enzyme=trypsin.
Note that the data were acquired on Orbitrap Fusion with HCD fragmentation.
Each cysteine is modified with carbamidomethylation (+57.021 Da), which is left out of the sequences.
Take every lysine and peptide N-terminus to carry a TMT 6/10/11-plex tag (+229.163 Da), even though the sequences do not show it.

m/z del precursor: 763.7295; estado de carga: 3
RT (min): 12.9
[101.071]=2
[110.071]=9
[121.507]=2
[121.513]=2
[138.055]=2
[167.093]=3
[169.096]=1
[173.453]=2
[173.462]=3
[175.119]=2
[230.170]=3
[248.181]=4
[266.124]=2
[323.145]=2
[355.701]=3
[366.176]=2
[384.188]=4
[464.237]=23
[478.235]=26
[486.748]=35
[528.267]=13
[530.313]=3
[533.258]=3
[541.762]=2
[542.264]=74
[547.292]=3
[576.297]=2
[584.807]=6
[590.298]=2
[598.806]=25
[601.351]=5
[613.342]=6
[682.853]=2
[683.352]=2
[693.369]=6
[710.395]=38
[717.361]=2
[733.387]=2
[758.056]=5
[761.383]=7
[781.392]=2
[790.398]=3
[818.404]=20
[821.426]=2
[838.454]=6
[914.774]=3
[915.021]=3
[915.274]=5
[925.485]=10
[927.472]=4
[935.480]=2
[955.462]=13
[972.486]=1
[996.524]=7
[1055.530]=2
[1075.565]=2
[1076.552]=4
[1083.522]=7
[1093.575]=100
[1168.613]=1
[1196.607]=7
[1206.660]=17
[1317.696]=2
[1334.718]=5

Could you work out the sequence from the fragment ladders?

The 3+ precursor at m/z 763.7295 corresponds to a neutral mass of 2288.167 Da.

Take water plus a proton (19.018) as the start and read the y series from the C-terminus:
y1 175.119: +156.101 = R
y 613.342: +438.223 = a gap that this step does not resolve
y 710.395: +97.053 = P
y 838.454: +128.059 = Q
y 925.485: +87.031 = S
y 996.524: +71.039 = A
y 1093.575: +97.051 = P
y 1206.660: +113.085 = L/I
y 1334.718: +128.058 = Q
Remainder from the last y ion to MH+: 954.46 = a gap that this step does not resolve

b series, read from the N-terminus, starting from a proton (1.007):
b 530.313: +529.306 = a gap that this step does not resolve
b 601.351: +71.038 = A
b 761.383: +160.032 = C(+57.02)
b 818.404: +57.021 = G
b 955.462: +137.058 = H
b 1083.522: +128.060 = Q
b 1196.607: +113.085 = L/I

So far the sequence reads [gap 529.306]ACGHQLPASQP[gap 438.223]R, with masses in place of the unread parts. Mass does not tell L from I, so L stands for either.

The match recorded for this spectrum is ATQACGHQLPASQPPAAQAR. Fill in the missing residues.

Gap 529.306 -> (tmt)-ATQ (529.306)
Gap 438.223 -> PAAQA (438.223)
Its calculated mass is 2288.165 Da, and the precursor gives 2288.167.

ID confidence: 0.99
Matched peaks: imm. Q 101.071; imm. H 110.071; int(PA) 169.096; y1 175.119; intact tag 230.170; int(HQ) 266.124; int(GHQ) 323.145; y7++ 355.701; int(PASQ) 384.188; b7++ 478.235; b3 530.313; b8-H2O++ 533.258; b8++ 542.264; y11++ 547.292; b9-NH3++ 590.298; b9++ 598.806; b4 601.351; y6 613.342; b11++ 682.853; b11++ M+1 683.352; y7-NH3 693.369; y7 710.395; b12-H2O++ 717.361; a5 733.387; precursor-NH3+++ 758.056; b5 761.383; b13-H2O++ 781.392; b13++ 790.398; b6 818.404; y8-NH3 821.426; y8 838.454; y9 925.485; a7 927.472; b7 955.462; y10 996.524; a8 1055.530; y11-H2O 1075.565; y11-NH3 1076.552; b8 1083.522; y11 1093.575; a9 1168.613; b9 1196.607; y12 1206.660; y13-NH3 1317.696; y13 1334.718